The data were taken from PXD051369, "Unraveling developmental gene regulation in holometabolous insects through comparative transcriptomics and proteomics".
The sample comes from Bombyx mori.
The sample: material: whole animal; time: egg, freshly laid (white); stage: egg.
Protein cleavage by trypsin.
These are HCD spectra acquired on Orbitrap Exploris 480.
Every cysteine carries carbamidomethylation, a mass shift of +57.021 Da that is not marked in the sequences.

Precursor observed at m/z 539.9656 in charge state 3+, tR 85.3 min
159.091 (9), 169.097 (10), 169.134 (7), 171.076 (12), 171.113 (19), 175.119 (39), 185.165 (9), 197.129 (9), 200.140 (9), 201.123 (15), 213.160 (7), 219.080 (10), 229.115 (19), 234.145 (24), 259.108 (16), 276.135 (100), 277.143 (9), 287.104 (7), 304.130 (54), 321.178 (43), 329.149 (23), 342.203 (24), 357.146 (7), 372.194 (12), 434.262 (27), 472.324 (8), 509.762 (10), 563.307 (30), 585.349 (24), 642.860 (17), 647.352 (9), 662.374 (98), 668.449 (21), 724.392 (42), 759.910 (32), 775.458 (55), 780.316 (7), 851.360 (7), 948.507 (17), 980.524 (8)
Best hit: VAYDVMRDPVIIAR - high
Intensity explained: 22%
Bond coverage: 7 of 13
Source protein: SMP-LTD domain-containing protein (A0A8R2M1X2)
Protein's organism: Bombyx mori
Precursor neutral mass: 1616.875 Da
Peak assignments: 171.113 (b2), 175.119 (y1), 472.324 (y4), 585.349 (y10²⁺), 642.860 (y11²⁺), 668.449 (y6), 724.392 (y12²⁺), 759.910 (y13²⁺)